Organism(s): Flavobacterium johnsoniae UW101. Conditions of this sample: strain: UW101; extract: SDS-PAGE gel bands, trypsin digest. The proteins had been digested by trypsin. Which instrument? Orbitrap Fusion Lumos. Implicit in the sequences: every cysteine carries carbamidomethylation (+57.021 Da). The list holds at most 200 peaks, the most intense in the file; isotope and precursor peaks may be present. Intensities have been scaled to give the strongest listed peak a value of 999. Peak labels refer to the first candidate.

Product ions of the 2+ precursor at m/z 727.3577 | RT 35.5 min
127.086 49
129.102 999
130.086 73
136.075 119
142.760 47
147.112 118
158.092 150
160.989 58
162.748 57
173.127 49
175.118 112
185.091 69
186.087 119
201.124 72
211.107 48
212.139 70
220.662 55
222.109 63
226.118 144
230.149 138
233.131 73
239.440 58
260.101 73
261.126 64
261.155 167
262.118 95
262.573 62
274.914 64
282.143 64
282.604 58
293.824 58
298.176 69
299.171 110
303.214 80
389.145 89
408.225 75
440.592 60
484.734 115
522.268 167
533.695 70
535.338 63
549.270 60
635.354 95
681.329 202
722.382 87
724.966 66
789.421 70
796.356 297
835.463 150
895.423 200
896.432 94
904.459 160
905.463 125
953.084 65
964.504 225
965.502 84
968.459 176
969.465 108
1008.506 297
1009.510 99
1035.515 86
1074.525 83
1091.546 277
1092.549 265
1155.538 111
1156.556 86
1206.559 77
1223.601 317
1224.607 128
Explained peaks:
imm. Y: 136.075
a(2): 158.092
y(1): 175.118
b(2): 186.087
b(3)-NH3: 282.143
b(3): 299.171
y(5): 681.329
y(6): 796.356
y(7): 895.423
y(7) 13C: 896.432
y(8): 1008.506
y(8) 13C: 1009.510
y(9)-CH4SO: 1091.546
y(9)-CH4SO 13C: 1092.549
y(9): 1155.538
Top hit: NAIM(+15.99)LVDYTNQR
Match probability: 99%
Elemental formula: C61H100N18O21S
Calculated monoisotopic mass: 1452.7031 Da
Cleavages seen: 7 of 11
From protein: Acriflavin resistance protein (Fjoh_1268, A5FKH7)
Residues: 932-943
Taxon: Flavobacterium johnsoniae
Observed mass: 1452.701 Da